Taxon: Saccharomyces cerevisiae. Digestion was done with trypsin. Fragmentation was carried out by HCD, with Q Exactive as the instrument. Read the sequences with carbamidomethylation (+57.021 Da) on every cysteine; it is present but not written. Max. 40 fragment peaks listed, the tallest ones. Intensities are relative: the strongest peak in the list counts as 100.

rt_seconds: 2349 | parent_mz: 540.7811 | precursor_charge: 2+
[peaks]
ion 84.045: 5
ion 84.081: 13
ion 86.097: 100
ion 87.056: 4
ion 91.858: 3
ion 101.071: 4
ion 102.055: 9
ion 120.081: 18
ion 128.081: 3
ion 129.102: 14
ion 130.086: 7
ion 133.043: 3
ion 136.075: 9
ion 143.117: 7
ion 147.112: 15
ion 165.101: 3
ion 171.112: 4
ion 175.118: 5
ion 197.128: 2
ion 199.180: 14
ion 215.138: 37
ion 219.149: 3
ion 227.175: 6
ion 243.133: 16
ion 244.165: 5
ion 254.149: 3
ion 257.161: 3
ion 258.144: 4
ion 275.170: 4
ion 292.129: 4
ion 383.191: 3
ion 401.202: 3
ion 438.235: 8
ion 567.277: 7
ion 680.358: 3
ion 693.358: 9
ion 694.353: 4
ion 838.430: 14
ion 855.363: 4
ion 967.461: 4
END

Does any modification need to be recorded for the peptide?
None.

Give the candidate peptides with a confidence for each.
#1 LEGTIEYQK | secure, 99%

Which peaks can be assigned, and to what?
147.112: y1; 275.170: y2; 438.235: y3; 567.277: y4; 680.358: y5; 838.430: y7; 967.461: y8; 243.133: b2; 401.202: b4; 129.102: y1-H2O; 130.086: y1-NH3; 257.161: y2-H2O; 258.144: y2-NH3; 383.191: b4-H2O; 215.138: a2; 292.129: internal YQ; 84.045: imm E-H2O; 84.081: imm K-NH3; 86.097: imm L/I; 101.071: imm Q; 102.055: imm E; 136.075: imm Y

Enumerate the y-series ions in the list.
y1, y2, y3, y4, y5, y7 and y8.

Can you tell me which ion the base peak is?
The peak at m/z 86.097 comes from imm L/I, that is, the immonium ion of leucine or isoleucine.

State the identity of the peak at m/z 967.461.
m/z 967.461, ion y8, the last 8 residues (EGTIEYQK), charge 1+.